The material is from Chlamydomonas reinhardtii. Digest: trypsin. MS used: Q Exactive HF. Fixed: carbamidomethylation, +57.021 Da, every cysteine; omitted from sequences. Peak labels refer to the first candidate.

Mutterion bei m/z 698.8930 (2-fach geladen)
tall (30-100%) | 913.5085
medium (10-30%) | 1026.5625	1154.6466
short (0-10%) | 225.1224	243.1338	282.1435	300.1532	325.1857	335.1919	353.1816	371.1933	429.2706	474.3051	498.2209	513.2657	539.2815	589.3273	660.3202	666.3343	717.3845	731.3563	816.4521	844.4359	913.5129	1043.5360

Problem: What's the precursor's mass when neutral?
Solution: The expression (m/z − 1.00728) × 2 evaluates to 1395.771 Da.

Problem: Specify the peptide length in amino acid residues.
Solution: Its length is 13 residues.

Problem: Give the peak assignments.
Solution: y4 = 474.31, y5 = 589.33, y6 = 717.38, y7 = 816.45, y8 = 913.51, y11 = 1154.65, b2 = 243.13, b3 = 300.15, b4 = 371.19, b2-H2O = 225.12, b3-H2O = 282.14, b4-H2O = 353.18, internal PVQ = 325.19, internal PVQDV = 539.28

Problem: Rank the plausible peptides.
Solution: ELGALPVQDVISR [high, 99%]

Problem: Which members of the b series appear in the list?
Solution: b2, b3 and b4.

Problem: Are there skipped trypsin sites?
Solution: Zero missed sites.